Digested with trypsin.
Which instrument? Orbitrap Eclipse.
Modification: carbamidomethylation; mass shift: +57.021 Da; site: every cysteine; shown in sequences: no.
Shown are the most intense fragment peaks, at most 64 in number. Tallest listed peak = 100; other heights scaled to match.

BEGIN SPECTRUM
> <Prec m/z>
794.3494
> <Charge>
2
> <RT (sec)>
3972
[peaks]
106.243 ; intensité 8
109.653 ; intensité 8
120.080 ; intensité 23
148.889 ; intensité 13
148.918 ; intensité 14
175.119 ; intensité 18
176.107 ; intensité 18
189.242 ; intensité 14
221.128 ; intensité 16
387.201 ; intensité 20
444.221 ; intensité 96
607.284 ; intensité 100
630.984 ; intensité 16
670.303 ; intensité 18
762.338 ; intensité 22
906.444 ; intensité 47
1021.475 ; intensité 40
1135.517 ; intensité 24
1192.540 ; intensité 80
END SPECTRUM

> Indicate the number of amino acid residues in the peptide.
13 residues long.

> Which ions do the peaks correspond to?
y1 +R 175.119
y3 +PD 387.201
y4 +G 444.221
y5 +Y 607.284
y7 +LW 906.444
y8 +D 1021.475
y9 +N 1135.517
y10 +G 1192.540
a2 221.128
imm(F) 120.080

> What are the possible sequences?
#1 FTM[+15.9949]GNDLWYGPDR | almost certain